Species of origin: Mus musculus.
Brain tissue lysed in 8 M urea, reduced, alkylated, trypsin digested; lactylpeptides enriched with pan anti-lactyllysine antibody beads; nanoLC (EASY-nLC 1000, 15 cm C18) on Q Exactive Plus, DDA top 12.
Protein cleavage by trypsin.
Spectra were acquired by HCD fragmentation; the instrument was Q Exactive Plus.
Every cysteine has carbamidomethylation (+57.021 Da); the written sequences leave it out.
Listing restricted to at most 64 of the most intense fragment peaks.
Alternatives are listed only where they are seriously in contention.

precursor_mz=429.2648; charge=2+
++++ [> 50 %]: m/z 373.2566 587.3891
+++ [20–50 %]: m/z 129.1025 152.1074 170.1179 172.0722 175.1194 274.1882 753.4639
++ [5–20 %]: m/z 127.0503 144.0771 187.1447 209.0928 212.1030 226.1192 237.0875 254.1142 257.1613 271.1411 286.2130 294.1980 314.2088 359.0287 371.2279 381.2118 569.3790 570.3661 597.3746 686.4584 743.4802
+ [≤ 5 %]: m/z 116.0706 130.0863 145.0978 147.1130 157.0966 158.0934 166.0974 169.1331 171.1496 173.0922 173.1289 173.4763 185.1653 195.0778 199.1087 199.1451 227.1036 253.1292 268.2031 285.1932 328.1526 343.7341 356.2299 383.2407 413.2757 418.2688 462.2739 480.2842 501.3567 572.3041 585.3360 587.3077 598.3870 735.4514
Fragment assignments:
mz,ion
175.1194,y1 +R
274.1882,y2 +V
373.2566,y3 +V
587.3891,y4 +K(+86.04)
294.1980,y4++
686.4584,y5 +V
343.7341,y5++
743.4802,y6 +G
172.0722,b2 +NG
271.1411,b3 +V
158.0934,y1-NH3
257.1613,y2-NH3
356.2299,y3-NH3
569.3790,y4-H2O
570.3661,y4-NH3
253.1292,b3-H2O
254.1142,b3-NH3
144.0771,a2
129.1025,int GV-CO
157.0966,int GV
171.1496,int VV-CO
199.1451,int VV
286.2130,int VK(+86.04)-CO
314.2088,int VK(+86.04)
371.2279,int GVK(+86.04)
413.2757,int VK(+86.04)V
Hits:
1. NGVK(+86.04)VVR - strong, 90%
Molecular formula: C37H68N12O11
Precursor mass error: +2.3 ppm
Intensity explained: 64%
Cleavages seen: 6 of 6
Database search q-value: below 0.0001
Protein: Synapsin-1 (Syn1, O88935)
Residues: 170-176
Taxon: Mus musculus
Measured neutral mass: 856.515 Da